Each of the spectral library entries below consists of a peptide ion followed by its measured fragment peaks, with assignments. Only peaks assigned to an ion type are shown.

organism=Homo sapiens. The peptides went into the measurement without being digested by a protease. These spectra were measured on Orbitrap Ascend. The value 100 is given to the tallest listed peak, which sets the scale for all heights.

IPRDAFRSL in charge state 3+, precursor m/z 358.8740
m/z: 120.08; Int: 3.6 (imm F)
m/z: 132.10; Int: 1.7 (y1)
m/z: 219.13; Int: 2.2 (y2)
m/z: 254.16; Int: 2.0 (int(PR))
m/z: 369.19; Int: 1.9 (int(PRD))
m/z: 472.26; Int: 1.0 (b8++)
m/z: 587.29; Int: 2.2 (int(PRDAF))
m/z: 593.34; Int: 2.3 (y5)
m/z: 708.37; Int: 5.8 (y6)
m/z: 743.40; Int: 3.8 (int(PRDAFR))
m/z: 847.44; Int: 2.4 (y7-NH3)
m/z: 864.47; Int: 3.2 (y7)
m/z: 944.50; Int: 8.2 (y8-NH3)
m/z: 961.52; Int: 100.0 (y8)
Confidence: confident

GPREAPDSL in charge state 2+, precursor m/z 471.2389
m/z: 127.09; Int: 8.1 (a2)
m/z: 132.10; Int: 55.7 (y1)
m/z: 155.08; Int: 9.4 (b2)
m/z: 201.12; Int: 26.8 (y2-H2O)
m/z: 219.13; Int: 100.0 (y2)
m/z: 282.11; Int: 11.7 (int(PDS-H2O))
m/z: 294.16; Int: 12.4 (b3-NH3)
m/z: 300.12; Int: 17.3 (int(PDS))
m/z: 311.18; Int: 24.4 (b3)
m/z: 396.69; Int: 8.7 (b8-H2O++)
m/z: 405.69; Int: 7.6 (b8++)
m/z: 412.23; Int: 20.2 (a4)
m/z: 413.20; Int: 10.3 (y4-H2O)
m/z: 423.20; Int: 6.6 (b4-NH3)
m/z: 431.21; Int: 7.2 (y4)
m/z: 440.23; Int: 45.1 (b4)
m/z: 454.24; Int: 7.9 (int(PREA))
m/z: 580.32; Int: 19.4 (a6)
m/z: 608.31; Int: 35.5 (b6)
m/z: 723.34; Int: 18.3 (b7)
Confidence: confident

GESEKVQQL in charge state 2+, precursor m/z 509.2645
m/z: 132.10; Int: 33.9 (y1)
m/z: 159.08; Int: 51.2 (a2)
m/z: 187.07; Int: 25.0 (b2)
m/z: 189.09; Int: 9.2 (int(ES-CO))
m/z: 217.08; Int: 10.7 (int(ES))
m/z: 228.13; Int: 5.1 (int(VQ))
m/z: 242.15; Int: 14.4 (y2-H2O)
m/z: 243.13; Int: 81.5 (y2-NH3)
m/z: 260.16; Int: 7.8 (y2)
m/z: 274.10; Int: 6.3 (b3)
m/z: 345.18; Int: 6.3 (int(SEK))
m/z: 370.21; Int: 5.7 (y3-H2O)
m/z: 385.13; Int: 12.2 (b4-H2O)
m/z: 388.22; Int: 8.0 (y3)
m/z: 435.21; Int: 8.2 (b8-NH3++)
m/z: 443.72; Int: 7.3 (b8++)
m/z: 444.25; Int: 15.6 (int(SEKV))
m/z: 598.36; Int: 13.2 (y5-NH3)
m/z: 612.30; Int: 14.9 (b6-H2O)
m/z: 615.38; Int: 13.2 (y5)
m/z: 630.31; Int: 11.0 (b6)
m/z: 740.36; Int: 11.4 (b7-H2O)
m/z: 741.34; Int: 15.1 (b7-NH3)
m/z: 744.43; Int: 17.2 (y6)
m/z: 758.37; Int: 100.0 (b7)
m/z: 814.43; Int: 39.5 (y7-NH3)
m/z: 831.46; Int: 80.6 (y7)
m/z: 869.41; Int: 23.3 (b8-NH3)
m/z: 886.42; Int: 22.4 (b8)
Confidence: confident

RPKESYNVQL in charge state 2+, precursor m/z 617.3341
m/z: 132.10; Int: 4.4 (y1)
m/z: 136.08; Int: 13.5 (imm Y)
m/z: 228.14; Int: 5.4 (int(VQ))
m/z: 242.15; Int: 22.4 (y2-H2O)
m/z: 243.13; Int: 22.0 (y2-NH3)
m/z: 254.16; Int: 7.7 (b2)
m/z: 260.16; Int: 9.7 (y2)
m/z: 359.23; Int: 2.8 (y3)
m/z: 438.22; Int: 5.6 (b7++)
m/z: 456.24; Int: 2.7 (y4-NH3)
m/z: 478.75; Int: 2.9 (b8-H2O++)
m/z: 479.24; Int: 11.2 (b8-NH3++)
m/z: 511.30; Int: 4.1 (b4)
m/z: 542.78; Int: 3.4 (b9-H2O++)
m/z: 598.33; Int: 2.3 (b5)
m/z: 608.32; Int: 5.1 (parent-H2O++)
m/z: 733.40; Int: 3.3 (a6)
m/z: 761.40; Int: 7.5 (b6)
m/z: 858.41; Int: 23.5 (b7-NH3)
m/z: 875.44; Int: 26.5 (b7)
m/z: 946.51; Int: 86.6 (a8)
m/z: 957.49; Int: 3.0 (b8-NH3)
m/z: 974.51; Int: 100.0 (b8)
m/z: 1074.57; Int: 9.8 (a9)
m/z: 1085.54; Int: 23.5 (b9-NH3)
m/z: 1102.57; Int: 54.1 (b9)
Confidence: confident

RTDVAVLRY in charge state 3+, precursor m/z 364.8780
m/z: 321.16; Int: 6.1 (y2-NH3)
m/z: 338.19; Int: 6.8 (y2)
m/z: 356.16; Int: 6.5 (b3-NH3)
m/z: 373.18; Int: 100.0 (b3)
m/z: 451.27; Int: 54.4 (y3)
m/z: 472.25; Int: 59.9 (b4)
m/z: 515.30; Int: 11.4 (a5)
m/z: 543.29; Int: 37.3 (b5)
m/z: 550.33; Int: 75.8 (y4)
m/z: 621.37; Int: 25.7 (y5)
Confidence: confident

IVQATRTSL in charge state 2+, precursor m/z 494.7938
m/z: 132.10; Int: 14.8 (y1)
m/z: 185.17; Int: 34.3 (a2)
m/z: 213.16; Int: 8.6 (b2)
m/z: 341.22; Int: 3.5 (b3)
m/z: 388.71; Int: 3.2 (y7++)
m/z: 476.28; Int: 2.9 (y4)
m/z: 577.33; Int: 13.3 (y5)
m/z: 648.37; Int: 41.3 (y6)
m/z: 758.42; Int: 40.7 (y7-H2O)
m/z: 759.40; Int: 13.6 (y7-NH3)
m/z: 776.43; Int: 100.0 (y7)
m/z: 875.50; Int: 15.7 (y8)
Confidence: confident